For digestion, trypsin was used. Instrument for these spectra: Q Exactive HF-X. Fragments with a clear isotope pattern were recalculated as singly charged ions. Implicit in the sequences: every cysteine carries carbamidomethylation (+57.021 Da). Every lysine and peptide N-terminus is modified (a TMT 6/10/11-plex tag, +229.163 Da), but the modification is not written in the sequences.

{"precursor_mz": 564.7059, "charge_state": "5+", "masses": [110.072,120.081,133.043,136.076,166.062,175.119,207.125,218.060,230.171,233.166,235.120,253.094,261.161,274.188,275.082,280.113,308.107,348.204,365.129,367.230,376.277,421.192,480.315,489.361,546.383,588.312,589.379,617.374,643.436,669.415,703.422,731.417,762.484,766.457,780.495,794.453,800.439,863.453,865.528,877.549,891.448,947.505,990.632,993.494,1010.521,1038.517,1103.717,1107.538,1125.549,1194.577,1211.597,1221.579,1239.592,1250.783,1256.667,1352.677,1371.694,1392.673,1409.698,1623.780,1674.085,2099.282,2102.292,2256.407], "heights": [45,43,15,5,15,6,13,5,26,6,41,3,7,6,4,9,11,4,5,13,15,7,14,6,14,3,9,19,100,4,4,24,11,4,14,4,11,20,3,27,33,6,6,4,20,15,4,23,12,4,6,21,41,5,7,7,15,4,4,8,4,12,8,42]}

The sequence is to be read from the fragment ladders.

The precursor is at m/z 564.7059, its charge is 5+, and its neutral mass is 2818.493 Da.

y ions: C-terminus first, starting mass water plus a proton (19.018):
y1 376.277: +357.259 = K(+229.16)
y2 489.361: +113.084 = L/I
y3 546.383: +57.022 = G
y4 643.436: +97.053 = P
y5 780.495: +137.059 = H
y6 877.549: +97.054 = P
y7 990.632: +113.083 = L/I
y8 1103.717: +113.085 = L/I
y9 1250.783: +147.066 = F
From the last y ion to the intact peptide (MH+): 1568.72 = a gap (residues unknown)

Start at 1.007 (a proton) and follow the b series from the N-terminus:
b1 367.230: +366.223 = H with the terminal +229.16
b2 480.315: +113.085 = L/I
b3 617.374: +137.059 = H
b4 731.417: +114.043 = N
b5 891.448: +160.031 = C(+57.02)
b6 1038.517: +147.069 = F
b7 1125.549: +87.032 = S
b8 1239.592: +114.043 = N
b9 1352.677: +113.085 = L/I
b10 1409.698: +57.021 = G

The complement of y 1250.783 lies 160.03 from b 1409.698: C(+57.02)

Matched peptide: HIHNCFSNLGCFLLPHPGLK. Calculated mass: 2818.493 Da. Caveat: nothing in these steps tells L from I.

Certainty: near certain, 99%
Labelled peaks: 643.436 is y4; 110.072 is imm(H); 120.081 is imm(F); 235.120 is int. PH; 1239.592 is b8; 891.448 is b5; 877.549 is y6; 230.171 is cleaved tag; 731.417 is b4; 1107.538 is b7-H2O; 1221.579 is b8-H2O; 1010.521 is a6; 863.453 is a5; 617.374 is b3; 376.277 is y1; 133.043 is imm(C(cam)); 1038.517 is b6; 480.315 is b2; 546.383 is y3; 780.495 is y5; 367.230 is b1; 207.125 is int. PH-CO; 1125.549 is b7; 308.107 is int. CF; 280.113 is int. CF-CO; 589.379 is a3; 1352.677 is b9; 261.161 is int. FL; 421.192 is int. CFL; 489.361 is y2; 233.166 is int. FL-CO; 1211.597 is a8; 990.632 is y7; 365.129 is int. GCF; 218.060 is int. GC; 1250.783 is y9; 1409.698 is b10; 1103.717 is y8; 1392.673 is b10-NH3; 703.422 is a4; 348.204 is int. LPH; 275.082 is int. NC